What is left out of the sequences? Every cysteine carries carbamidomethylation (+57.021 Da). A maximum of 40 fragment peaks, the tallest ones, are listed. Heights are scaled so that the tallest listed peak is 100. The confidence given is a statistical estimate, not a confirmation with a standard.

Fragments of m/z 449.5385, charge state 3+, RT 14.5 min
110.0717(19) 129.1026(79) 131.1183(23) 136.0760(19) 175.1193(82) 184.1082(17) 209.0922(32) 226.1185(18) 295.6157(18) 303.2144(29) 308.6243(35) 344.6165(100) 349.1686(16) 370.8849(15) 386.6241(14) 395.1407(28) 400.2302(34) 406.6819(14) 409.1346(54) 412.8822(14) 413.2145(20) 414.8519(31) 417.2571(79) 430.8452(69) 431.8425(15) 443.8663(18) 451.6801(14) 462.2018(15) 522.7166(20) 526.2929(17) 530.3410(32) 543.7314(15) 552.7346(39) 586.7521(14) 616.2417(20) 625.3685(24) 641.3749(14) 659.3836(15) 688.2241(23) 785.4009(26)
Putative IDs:
1) NKYEDEINKR, carrying a calcium ion in place of two protons (+37.947 Da) at an undetermined site | 90%
Observed mass: 1345.594 Da
Explained peaks:
| m/z | ion |
|---|---|
| 175.1193 | y1 +R |
| 303.2144 | y2 +K |
| 417.2571 | y3 +N |
| 530.3410 | y4 +I |
| 659.3836 | y5 +E |
| 406.6819 | y6(2+) +D(+37.95) |
| 552.7346 | y8(2+) +YE |
| 688.2241 | b5 |
| 344.6165 | b5(2+) |
| 409.1346 | b6(2+) +E |
| 586.7521 | b9(2+) +INK |
| 400.2302 | y3-NH3 |
| 641.3749 | y5-H2O |
| 462.2018 | y7-H2O(2+) |
| 543.7314 | y8-H2O(2+) |
| 226.1185 | b2-NH3 |
| 443.8663 | p-NH3(3+) |
| 136.0760 | imm(Y) |

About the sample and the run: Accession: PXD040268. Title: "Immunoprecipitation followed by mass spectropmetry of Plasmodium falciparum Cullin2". The sample is from Plasmodium falciparum 3D7. The study identifies interaction partners of Plasmodium falciparum Cullin-2 by anti-HA immunoprecipitation and mass spectrometry. Parasites expressing HA-tagged Cullin-2 (cDDHA knock-in, kept on trimethoprim) were compared with wild-type parasite control immunoprecipitates in three experiments. Sample details: material: asexual blood-stage parasites (saponin-isolated); extract: anti-HA immunoprecipitate. The protease here was trypsin. These are HCD spectra acquired on Q Exactive HF.